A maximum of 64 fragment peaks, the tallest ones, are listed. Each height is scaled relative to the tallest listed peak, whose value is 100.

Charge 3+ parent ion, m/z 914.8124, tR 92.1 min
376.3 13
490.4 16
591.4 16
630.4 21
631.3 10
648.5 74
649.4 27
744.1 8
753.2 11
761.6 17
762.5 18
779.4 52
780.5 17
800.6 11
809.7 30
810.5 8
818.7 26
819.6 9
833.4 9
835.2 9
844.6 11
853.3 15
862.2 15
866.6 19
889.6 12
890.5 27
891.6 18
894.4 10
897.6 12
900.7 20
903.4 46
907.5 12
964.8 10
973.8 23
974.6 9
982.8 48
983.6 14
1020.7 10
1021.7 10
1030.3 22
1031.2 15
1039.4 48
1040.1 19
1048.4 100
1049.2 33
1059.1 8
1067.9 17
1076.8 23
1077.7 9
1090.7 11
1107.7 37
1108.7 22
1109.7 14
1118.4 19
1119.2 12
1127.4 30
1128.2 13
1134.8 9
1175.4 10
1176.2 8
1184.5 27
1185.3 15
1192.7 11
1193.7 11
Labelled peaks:
- 376.3: y1
- 490.4: y2
- 591.4: y3
- 630.4: y4-H2O
- 631.3: y4-H2O M+1
- 648.5: y4
- 649.4: y4 M+1
- 779.4: y5
- 780.5: y5 M+1
- 809.7: b12-H2O++
- 818.7: b12++
- 833.4: b5 or y13++
- 862.2: b13++
- 890.5: y6-NH3
- 891.6: y6-NH3 M+1
- 907.5: y6
- 982.8: b15++
- 1020.7: y7
- 1048.4: b16++
- 1076.8: b17++
- 1107.7: y8
- 1108.7: y8 M+1
- 1127.4: b18++
- 1184.5: b19++
- 1192.7: b8
Matches:
1. MQTDK(+229.16)PFDQTTISLQMGTNK(+229.16), 99%
Modified residues: a TMT 6/10/11-plex tag on K5 and a TMT 6/10/11-plex tag on K20 | Molecular formula: C112[13C]8H198N28[15N]2O38S2 | Mass error: +0.7 ppm | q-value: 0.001 | Protein: Calponin-3 (CNN3, Q15417) | Position in protein: 193-212 | Order not shown by the fragments: M1-D8, Q9-I12

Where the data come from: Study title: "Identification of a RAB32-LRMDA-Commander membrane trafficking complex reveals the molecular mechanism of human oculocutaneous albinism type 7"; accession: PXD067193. This sample is of Homo sapiens origin. Experimental condition: material: GFP-trap pulldown from cultured cells; treatment: GFP-trap pull-down; method: TMT 10plex, high-pH fractionated, SPS-MS3, Proteome Discoverer result file. Protease used: trypsin. Frag. method: CID. Fragment m/z values are accurate only to about 0.5.